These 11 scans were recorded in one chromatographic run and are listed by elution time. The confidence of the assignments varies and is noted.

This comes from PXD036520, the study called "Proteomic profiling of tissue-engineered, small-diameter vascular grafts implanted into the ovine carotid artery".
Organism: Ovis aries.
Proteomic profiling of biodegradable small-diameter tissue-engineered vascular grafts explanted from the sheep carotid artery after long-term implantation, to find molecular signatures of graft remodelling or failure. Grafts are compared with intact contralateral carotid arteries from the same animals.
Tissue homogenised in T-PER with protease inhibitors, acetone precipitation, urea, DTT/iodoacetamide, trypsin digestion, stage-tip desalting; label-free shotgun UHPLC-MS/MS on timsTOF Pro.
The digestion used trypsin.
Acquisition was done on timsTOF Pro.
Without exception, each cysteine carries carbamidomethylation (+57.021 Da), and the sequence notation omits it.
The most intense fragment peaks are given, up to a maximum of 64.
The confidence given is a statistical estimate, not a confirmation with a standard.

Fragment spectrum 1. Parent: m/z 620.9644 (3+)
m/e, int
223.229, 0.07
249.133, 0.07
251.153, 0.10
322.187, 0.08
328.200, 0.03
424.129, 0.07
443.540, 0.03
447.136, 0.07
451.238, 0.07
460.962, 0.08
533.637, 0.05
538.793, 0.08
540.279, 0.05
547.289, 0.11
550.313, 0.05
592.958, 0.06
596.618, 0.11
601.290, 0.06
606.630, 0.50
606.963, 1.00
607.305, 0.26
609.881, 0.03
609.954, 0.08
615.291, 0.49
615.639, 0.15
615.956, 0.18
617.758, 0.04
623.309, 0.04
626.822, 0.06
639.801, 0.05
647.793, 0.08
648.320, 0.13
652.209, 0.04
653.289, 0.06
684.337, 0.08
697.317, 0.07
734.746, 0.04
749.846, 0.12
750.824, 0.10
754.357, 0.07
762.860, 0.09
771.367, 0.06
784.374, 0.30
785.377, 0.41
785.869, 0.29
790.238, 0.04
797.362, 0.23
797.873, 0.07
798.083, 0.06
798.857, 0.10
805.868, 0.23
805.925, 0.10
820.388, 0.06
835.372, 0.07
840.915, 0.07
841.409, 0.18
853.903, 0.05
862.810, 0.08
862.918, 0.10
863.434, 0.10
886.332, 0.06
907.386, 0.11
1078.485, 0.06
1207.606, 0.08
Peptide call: HIAEDSDRK(carb)YEEVAR (confidence 0.35) or none of these (confidence 0.65)
Neutral mass: 1859.871 Da
Peak labels: [(547.289, "y8^2+"), (648.320, "y10^2+"), (805.868, "y13^2+"), (251.153, "b2"), (322.187, "b3"), (451.238, "b4"), (653.289, "b6"), (328.200, "y3-NH3"), (639.801, "y10-NH3^2+"), (697.317, "y11-NH3^2+"), (797.362, "y13-NH3^2+"), (853.903, "y14-NH3^2+"), (907.386, "b8-NH3"), (1078.485, "b9-NH3"), (835.372, "b14-NH3^2+"), (615.291, "p-NH3^3+"), (447.136, "internal-EDSD")]

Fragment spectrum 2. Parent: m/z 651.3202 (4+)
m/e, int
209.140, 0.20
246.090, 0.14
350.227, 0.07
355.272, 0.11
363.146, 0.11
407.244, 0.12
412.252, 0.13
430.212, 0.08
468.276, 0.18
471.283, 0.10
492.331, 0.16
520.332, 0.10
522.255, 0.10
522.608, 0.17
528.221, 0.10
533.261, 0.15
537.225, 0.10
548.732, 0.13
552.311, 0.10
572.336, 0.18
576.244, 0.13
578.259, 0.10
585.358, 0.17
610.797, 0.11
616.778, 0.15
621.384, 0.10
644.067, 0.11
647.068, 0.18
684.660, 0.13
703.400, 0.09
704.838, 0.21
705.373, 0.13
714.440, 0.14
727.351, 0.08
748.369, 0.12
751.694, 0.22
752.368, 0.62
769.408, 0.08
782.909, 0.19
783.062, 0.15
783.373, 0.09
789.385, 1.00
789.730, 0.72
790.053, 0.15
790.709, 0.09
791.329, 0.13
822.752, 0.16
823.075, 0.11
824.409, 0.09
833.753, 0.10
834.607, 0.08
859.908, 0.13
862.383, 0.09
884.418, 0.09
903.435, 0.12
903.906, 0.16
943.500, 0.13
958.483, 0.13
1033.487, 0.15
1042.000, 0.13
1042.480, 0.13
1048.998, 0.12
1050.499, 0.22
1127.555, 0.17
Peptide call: unknown
Neutral mass: 2601.252 Da

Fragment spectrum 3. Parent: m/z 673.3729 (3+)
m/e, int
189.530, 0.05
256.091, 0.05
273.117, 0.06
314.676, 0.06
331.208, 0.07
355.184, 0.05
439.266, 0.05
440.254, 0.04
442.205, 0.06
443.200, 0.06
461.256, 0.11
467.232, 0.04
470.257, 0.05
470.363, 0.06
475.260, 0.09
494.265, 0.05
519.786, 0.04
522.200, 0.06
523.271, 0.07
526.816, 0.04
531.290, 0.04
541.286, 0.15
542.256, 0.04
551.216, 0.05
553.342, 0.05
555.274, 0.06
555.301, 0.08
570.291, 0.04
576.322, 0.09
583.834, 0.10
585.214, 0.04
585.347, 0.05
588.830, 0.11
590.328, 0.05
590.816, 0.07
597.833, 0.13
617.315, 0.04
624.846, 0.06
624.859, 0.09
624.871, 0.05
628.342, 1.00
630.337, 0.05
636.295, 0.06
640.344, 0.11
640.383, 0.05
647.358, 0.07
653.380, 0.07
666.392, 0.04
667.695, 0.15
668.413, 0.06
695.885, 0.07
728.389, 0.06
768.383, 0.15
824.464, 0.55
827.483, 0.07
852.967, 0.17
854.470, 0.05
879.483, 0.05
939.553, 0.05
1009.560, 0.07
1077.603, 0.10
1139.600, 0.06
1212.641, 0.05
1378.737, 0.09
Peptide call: (carb)-AAKPTKPAASDLPVPAEGVR (confidence 0.35) or none of these (confidence 0.65)
Neutral mass: 2017.097 Da
Peak labels: [(331.208, "y3"), (531.290, "y5"), (628.342, "y6"), (314.676, "y6^2+"), (824.464, "y8"), (1139.600, "y11"), (1378.737, "y14"), (852.967, "y17^2+"), (640.383, "b6"), (440.254, "b9^2+"), (541.286, "b11^2+"), (597.833, "b12^2+"), (695.885, "b14^2+"), (494.265, "b5-H2O"), (475.260, "b10-NH3^2+"), (588.830, "b12-H2O^2+"), (667.695, "p-NH3^3+"), (1009.560, "p^2+")]

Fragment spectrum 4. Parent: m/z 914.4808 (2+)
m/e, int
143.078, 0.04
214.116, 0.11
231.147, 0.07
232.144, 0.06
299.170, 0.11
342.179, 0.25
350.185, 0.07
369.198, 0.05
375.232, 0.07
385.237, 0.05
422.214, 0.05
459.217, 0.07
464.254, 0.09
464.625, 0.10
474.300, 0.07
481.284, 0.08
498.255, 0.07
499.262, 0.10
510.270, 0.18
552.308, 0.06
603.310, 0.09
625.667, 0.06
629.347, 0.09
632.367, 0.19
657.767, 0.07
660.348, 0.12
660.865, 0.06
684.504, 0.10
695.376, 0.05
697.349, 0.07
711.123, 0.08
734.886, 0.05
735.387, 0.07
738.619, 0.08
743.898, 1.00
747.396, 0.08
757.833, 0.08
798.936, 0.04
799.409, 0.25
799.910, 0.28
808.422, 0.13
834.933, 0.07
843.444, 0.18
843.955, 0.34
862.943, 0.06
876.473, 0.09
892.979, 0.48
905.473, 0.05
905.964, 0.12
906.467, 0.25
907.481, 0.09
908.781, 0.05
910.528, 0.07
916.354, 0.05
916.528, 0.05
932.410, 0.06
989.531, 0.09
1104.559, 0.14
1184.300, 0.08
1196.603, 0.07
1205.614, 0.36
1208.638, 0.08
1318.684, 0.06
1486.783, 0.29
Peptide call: (carb)-VAQPAITDNKDGTVTVR (confidence 0.85) or none of these (confidence 0.15)
Modifications: carbamylation on the N-terminus
Precursor mass error: -0.9 ppm
Neutral mass: 1826.947 Da
Peak labels: [(375.232, "y3"), (474.300, "y4"), (632.367, "y6"), (747.396, "y7"), (989.531, "y9"), (1104.559, "y10"), (1205.614, "y11"), (603.310, "y11^2+"), (1318.684, "y12"), (695.376, "y13^2+"), (1486.783, "y14"), (743.898, "y14^2+"), (843.444, "y16^2+"), (214.116, "b2"), (342.179, "b3"), (510.270, "b5"), (1196.603, "b11"), (734.886, "y14-H2O^2+"), (735.387, "y14-NH3^2+"), (798.936, "y15-H2O^2+"), (799.409, "y15-NH3^2+"), (834.933, "y16-NH3^2+"), (905.473, "p-H2O^2+"), (905.964, "p-NH3^2+"), (459.217, "internal-TDNK"), (498.255, "internal-PAITD"), (799.910, "y15-NH3^2+ M+1")]

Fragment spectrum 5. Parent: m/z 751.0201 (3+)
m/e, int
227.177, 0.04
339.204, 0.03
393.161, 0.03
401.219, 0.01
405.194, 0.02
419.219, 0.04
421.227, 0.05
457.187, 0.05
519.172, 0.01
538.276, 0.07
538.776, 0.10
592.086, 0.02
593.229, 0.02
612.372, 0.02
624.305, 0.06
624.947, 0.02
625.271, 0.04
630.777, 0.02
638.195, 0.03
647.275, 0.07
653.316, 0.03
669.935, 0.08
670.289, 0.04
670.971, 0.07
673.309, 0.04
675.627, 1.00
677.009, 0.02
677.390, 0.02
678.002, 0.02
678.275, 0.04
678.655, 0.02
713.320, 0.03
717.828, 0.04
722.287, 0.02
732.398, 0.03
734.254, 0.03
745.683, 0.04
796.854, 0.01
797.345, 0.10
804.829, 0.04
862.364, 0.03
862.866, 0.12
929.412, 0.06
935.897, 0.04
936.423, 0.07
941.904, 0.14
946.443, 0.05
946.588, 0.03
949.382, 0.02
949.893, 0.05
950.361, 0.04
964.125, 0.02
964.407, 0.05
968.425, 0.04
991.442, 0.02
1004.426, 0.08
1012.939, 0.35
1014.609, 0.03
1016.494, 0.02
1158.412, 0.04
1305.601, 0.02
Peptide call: IIPGFMCQGGDFTRHN(deam)GTGGK (confidence 0.80) or none of these (confidence 0.20)
Neutral mass: 2250.038 Da
Peak labels: [(419.219, "y5"), (538.276, "y10^2+"), (796.854, "y15^2+"), (862.364, "y16^2+"), (935.897, "y17^2+"), (964.407, "y18^2+"), (1012.939, "y19^2+"), (675.627, "y19^3+"), (713.320, "y20^3+"), (227.177, "b2"), (401.219, "y5-H2O"), (1004.426, "y19-NH3^2+"), (1305.601, "b12-H2O"), (936.423, "b17-H2O^2+")]

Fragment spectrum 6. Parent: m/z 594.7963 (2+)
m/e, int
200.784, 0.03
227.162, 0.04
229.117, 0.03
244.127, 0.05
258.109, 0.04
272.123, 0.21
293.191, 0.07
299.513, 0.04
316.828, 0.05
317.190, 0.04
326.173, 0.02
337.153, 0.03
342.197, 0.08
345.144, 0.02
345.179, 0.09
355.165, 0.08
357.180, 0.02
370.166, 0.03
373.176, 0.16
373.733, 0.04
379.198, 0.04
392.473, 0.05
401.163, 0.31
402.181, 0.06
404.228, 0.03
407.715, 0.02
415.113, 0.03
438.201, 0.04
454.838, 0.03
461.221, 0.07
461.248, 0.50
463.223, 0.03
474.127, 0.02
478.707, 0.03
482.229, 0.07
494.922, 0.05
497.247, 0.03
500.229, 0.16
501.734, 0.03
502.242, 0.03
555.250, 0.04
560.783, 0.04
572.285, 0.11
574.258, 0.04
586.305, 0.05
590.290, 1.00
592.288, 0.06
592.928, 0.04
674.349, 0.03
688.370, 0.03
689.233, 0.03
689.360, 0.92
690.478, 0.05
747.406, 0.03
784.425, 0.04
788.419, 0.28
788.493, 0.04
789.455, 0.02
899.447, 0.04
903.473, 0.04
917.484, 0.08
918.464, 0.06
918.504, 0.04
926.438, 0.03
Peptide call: (carb)-DLEVVEGSAAR (confidence 0.80) or none of these (confidence 0.20)
Neutral mass: 1187.578 Da
Peak labels: [(317.190, "y3"), (404.228, "y4"), (461.248, "y5"), (590.290, "y6"), (689.360, "y7"), (345.179, "y7^2+"), (788.419, "y8"), (917.484, "y9"), (272.123, "b2"), (401.163, "b3"), (500.229, "b4"), (572.285, "y6-H2O"), (899.447, "y9-H2O"), (482.229, "b4-H2O"), (244.127, "a2"), (373.176, "a3"), (229.117, "internal-EV")]

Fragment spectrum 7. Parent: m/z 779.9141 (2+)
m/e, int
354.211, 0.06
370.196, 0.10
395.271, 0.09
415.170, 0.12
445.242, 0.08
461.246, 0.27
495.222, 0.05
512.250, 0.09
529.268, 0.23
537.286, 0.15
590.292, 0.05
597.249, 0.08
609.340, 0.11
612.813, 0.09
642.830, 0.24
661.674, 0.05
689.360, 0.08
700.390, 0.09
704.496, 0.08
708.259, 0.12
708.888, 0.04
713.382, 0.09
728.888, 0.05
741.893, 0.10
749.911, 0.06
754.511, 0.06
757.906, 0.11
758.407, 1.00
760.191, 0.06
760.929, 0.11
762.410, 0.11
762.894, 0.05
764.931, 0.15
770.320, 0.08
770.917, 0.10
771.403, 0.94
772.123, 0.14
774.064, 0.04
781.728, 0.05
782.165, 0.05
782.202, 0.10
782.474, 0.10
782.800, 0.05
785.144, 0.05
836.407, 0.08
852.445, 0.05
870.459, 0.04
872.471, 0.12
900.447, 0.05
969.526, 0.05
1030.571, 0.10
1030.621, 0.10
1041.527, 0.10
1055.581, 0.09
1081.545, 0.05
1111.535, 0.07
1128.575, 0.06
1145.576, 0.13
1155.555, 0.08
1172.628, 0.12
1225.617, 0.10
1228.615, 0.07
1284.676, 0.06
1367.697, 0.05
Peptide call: (carb)-TIRDLEVVEGSAAR (confidence 0.35) or none of these (confidence 0.65)
Neutral mass: 1557.814 Da
Peak labels: [(461.246, "y5"), (590.292, "y6"), (689.360, "y7"), (1030.571, "y10"), (1145.576, "y11"), (529.268, "b4"), (771.403, "b6"), (870.459, "b7"), (969.526, "b8"), (900.447, "y9-NH3"), (1128.575, "y11-NH3"), (1284.676, "y12-NH3"), (642.830, "y12-NH3^2+"), (512.250, "b4-NH3"), (852.445, "b7-H2O"), (1081.545, "b9-NH3"), (1225.617, "b11-NH3"), (612.813, "b11-H2O^2+"), (1367.697, "b13-NH3"), (770.917, "p-H2O^2+")]

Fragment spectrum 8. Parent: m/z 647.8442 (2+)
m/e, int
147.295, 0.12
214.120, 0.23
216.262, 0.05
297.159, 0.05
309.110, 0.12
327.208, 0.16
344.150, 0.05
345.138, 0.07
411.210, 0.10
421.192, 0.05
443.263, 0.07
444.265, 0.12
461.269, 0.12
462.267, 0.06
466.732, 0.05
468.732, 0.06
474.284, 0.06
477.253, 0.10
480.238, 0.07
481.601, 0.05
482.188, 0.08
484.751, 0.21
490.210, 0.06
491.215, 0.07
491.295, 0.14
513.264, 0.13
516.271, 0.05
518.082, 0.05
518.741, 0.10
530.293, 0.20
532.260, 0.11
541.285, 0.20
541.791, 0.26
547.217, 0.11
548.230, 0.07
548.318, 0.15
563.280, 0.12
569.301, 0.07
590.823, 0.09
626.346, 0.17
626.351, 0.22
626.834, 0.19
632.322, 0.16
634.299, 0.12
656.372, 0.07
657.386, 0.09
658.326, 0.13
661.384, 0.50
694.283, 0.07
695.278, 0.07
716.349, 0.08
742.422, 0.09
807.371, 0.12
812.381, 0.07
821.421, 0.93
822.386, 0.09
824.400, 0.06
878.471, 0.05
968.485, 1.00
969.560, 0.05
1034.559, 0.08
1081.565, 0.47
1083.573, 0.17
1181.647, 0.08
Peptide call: (carb)-AVIFCLSADKK (confidence 0.90)
Modifications: carbamylation on the N-terminus
Precursor mass error: -1.0 ppm
Neutral mass: 1293.674 Da
Peak labels: [(461.269, "y4"), (661.384, "y6"), (821.421, "y7"), (411.210, "y7^2+"), (968.485, "y8"), (484.751, "y8^2+"), (1081.565, "y9"), (541.285, "y9^2+"), (590.823, "y10^2+"), (214.120, "b2"), (327.208, "b3"), (634.299, "b5"), (443.263, "y4-H2O"), (530.293, "y5-H2O"), (421.192, "internal-IFC"), (541.791, "y9^2+ M+1")]

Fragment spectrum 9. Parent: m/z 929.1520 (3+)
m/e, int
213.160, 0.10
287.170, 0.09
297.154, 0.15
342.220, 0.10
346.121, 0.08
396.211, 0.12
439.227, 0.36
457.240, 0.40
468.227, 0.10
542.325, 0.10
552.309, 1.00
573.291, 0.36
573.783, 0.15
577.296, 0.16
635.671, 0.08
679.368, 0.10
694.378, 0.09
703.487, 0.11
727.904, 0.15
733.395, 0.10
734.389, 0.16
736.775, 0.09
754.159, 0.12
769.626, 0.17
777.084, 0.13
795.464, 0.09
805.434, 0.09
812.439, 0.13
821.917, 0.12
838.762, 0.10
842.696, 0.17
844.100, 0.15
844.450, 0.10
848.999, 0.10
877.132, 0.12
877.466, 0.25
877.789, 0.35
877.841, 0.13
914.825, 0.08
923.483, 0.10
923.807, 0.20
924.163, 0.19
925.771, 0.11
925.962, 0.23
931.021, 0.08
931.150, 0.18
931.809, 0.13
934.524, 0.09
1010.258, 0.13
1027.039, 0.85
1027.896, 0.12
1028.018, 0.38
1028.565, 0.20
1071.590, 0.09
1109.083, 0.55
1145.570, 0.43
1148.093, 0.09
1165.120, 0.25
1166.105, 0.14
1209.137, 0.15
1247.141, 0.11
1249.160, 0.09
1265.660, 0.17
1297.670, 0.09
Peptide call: (carb)-LVNSLYPDGSKPVKVPENPPSMVFK (confidence 0.35) or none of these (confidence 0.65)
Neutral mass: 2784.434 Da
Peak labels: [(805.434, "y7"), (1145.570, "y10"), (573.291, "y10^2+"), (1027.039, "y19^2+"), (1165.120, "y21^2+"), (1265.660, "y23^2+"), (877.132, "y24^3+"), (457.240, "b4"), (733.395, "b6"), (297.154, "y5-H2O^2+"), (439.227, "b4-H2O"), (552.309, "b5-H2O"), (812.439, "b7-H2O"), (342.220, "a3"), (923.483, "p-NH3^3+"), (877.466, "y24^3+ M+1")]

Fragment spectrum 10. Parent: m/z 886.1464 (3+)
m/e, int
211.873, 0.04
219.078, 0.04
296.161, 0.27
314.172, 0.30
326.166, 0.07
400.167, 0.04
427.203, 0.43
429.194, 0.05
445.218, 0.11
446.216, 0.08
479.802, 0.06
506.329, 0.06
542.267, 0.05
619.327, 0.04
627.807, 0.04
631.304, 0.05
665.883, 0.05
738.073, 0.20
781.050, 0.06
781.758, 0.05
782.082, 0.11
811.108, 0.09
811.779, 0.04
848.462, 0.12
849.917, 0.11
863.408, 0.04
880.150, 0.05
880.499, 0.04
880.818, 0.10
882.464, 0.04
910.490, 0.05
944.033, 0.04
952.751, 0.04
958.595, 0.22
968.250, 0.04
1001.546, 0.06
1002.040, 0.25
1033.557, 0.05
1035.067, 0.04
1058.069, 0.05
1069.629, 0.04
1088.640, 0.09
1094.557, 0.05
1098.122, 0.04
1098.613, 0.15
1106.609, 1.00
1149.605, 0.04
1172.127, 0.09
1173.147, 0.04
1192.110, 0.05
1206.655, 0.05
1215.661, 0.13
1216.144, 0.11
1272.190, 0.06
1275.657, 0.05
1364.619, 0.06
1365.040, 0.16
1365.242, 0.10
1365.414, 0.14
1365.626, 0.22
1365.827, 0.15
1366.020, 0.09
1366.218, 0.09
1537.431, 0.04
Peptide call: (carb)-ALSMPLNGLKEEDKEPIIELFVK (confidence 0.30) or none of these (confidence 0.70)
Neutral mass: 2655.417 Da
Peak labels: [(506.329, "y4"), (958.595, "y8"), (479.802, "y8^2+"), (665.883, "y11^2+"), (944.033, "y16^2+"), (849.917, "b15^2+"), (1069.629, "y9-H2O"), (1206.655, "y21-NH3^2+"), (880.150, "p-H2O^3+")]

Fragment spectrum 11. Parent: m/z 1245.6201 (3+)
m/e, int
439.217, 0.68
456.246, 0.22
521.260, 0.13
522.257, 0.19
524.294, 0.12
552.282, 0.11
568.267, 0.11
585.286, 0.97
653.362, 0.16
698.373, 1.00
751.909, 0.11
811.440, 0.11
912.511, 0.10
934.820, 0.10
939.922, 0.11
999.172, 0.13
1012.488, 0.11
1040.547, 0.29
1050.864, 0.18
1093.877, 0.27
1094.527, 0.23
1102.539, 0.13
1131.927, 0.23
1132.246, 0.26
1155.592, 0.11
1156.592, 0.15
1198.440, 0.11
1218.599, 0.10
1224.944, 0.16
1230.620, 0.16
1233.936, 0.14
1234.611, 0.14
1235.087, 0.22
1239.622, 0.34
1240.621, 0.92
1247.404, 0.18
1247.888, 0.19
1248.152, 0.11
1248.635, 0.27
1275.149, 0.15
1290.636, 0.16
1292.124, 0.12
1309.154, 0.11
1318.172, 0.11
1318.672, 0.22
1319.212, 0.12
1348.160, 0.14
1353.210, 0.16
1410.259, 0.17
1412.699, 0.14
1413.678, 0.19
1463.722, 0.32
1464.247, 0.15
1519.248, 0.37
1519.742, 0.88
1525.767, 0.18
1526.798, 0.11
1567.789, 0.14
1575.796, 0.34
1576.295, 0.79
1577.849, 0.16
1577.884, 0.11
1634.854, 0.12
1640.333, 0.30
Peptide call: TIDDLEETLASAKEENVEIHQTLDQTLLELN(-nh3)NL (confidence 0.20) or TIDDLEETLASAKEENVEIHQTLDQTLLELNN(-nh3)L (confidence 0.20) or none of these (confidence 0.60)
Too few site-determining ions to place the modification firmly.
Neutral mass: 3733.838 Da
Peak labels (best match): [(456.246, "y4"), (585.286, "y5"), (698.373, "y6"), (912.511, "y8"), (1040.547, "y9"), (1155.592, "y10"), (1634.854, "y14"), (1353.210, "y24^2+"), (1290.636, "b23^2+"), (1348.160, "b24^2+"), (1519.248, "b27^2+"), (1575.796, "b28^2+"), (1640.333, "b29^2+"), (439.217, "y4-NH3"), (568.267, "y5-NH3"), (1309.154, "y23-NH3^2+"), (1012.488, "b9-H2O"), (1239.622, "p-H2O^3+"), (1156.592, "y10 M+1"), (1519.742, "b27^2+ M+1"), (1576.295, "b28^2+ M+1")]